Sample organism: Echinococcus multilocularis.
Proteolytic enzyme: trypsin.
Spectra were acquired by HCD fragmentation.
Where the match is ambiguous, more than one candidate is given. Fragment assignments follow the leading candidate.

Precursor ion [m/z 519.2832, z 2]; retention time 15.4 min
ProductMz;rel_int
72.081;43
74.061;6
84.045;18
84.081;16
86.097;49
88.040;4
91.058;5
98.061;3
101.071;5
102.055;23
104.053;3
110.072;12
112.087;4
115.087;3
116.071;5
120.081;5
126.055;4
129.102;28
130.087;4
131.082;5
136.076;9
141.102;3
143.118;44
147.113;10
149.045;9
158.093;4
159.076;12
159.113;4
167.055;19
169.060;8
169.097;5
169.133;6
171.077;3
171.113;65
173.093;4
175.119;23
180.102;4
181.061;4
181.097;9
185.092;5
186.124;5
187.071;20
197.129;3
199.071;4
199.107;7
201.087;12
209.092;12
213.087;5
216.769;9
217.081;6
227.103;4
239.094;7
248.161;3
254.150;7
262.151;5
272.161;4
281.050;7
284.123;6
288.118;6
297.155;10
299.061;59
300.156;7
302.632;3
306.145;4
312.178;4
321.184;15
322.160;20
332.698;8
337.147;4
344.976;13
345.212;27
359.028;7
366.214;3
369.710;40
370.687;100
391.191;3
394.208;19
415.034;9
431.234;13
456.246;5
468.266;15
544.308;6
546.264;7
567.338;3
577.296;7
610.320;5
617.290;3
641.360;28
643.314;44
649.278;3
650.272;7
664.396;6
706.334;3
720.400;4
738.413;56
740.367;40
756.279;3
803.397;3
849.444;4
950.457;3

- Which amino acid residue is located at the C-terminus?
  Lysine, i.e. K.

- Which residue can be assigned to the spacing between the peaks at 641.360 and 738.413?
  The separation is 97.053, consistent with proline (P) at residue mass 97.053.

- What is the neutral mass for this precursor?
  Neutral mass = 2 × (m/z − 1.00728) = 1036.552 Da.

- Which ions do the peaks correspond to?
  y1 (147.113) | y2 (248.161) | y3 (345.212) | y5 (544.308) | y6 (641.360) | y6^2+ (321.184) | y7 (738.413) | y7^2+ (369.710) | b2 (171.113) | b3 (300.156) | y1-H2O (129.102) | y1-NH3 (130.087) | y4-NH3 (456.246) | y6-H2O^2+ (312.178) | y7-H2O (720.400) | y8-H2O (849.444) | a2 (143.118) | a3 (272.161) | int(PAQ) (297.155) | int(PPAQ) (394.208) | Imm-V (72.081) | Imm-T (74.061) | Imm-E-H2O (84.045) | Imm-K-NH3 (84.081) | Imm-Q (101.071) | Imm-E (102.055)

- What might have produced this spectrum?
  VAEPPAQPTK
Certainty: 0.99
Likely co-fragmented peptide: EGIPPDQQR [z=2] - y1 (175.119) | b2 (187.071) | y3 (431.234) | y4 (546.264) | y5 (643.314) | y6 (740.367)